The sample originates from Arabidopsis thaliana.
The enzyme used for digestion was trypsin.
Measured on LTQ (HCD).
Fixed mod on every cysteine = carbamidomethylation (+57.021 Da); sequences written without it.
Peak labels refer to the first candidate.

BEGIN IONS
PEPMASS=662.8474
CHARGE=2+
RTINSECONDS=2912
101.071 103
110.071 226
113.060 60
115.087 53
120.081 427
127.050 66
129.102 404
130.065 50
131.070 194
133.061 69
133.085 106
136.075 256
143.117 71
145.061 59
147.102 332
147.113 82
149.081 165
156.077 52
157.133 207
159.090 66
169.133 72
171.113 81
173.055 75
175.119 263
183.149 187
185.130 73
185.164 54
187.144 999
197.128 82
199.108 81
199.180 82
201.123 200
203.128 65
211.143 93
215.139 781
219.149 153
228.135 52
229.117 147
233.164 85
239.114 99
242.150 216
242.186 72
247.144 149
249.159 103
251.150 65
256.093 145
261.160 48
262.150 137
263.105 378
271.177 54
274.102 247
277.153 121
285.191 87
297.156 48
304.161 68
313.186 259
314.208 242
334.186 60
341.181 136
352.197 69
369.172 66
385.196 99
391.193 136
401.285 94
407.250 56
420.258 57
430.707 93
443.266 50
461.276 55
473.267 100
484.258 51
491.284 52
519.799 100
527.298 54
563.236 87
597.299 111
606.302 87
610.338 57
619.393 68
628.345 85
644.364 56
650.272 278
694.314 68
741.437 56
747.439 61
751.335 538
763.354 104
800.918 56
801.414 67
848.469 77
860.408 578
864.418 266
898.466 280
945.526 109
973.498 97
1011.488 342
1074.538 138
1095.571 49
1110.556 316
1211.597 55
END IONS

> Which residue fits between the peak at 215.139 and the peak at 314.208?
Taking the difference yields 99.069, in agreement with valine (V), residue mass 99.068.

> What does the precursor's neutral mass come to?
1323.680 Da, the result of (m/z minus 1.00728) times 2.

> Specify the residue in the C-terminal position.
Arginine (R).

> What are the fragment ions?
120.08 (immonium F), 175.12 (y1), 187.14 (a2), 197.13 (b2-18), 215.14 (b2), 304.16 (y2), 314.21 (b3), 443.27 (b4-18), 461.28 (b4), 694.31 (y5), 751.34 (y6), 864.42 (y7), 1011.49 (y8), 1110.56 (y9)

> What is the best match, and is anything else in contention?
1) TIVFLGFNEER (prob. 0.99)

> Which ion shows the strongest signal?
What appears at m/z 187.144 is a2, namely the first 2 residues (TI), charge 1+, minus CO.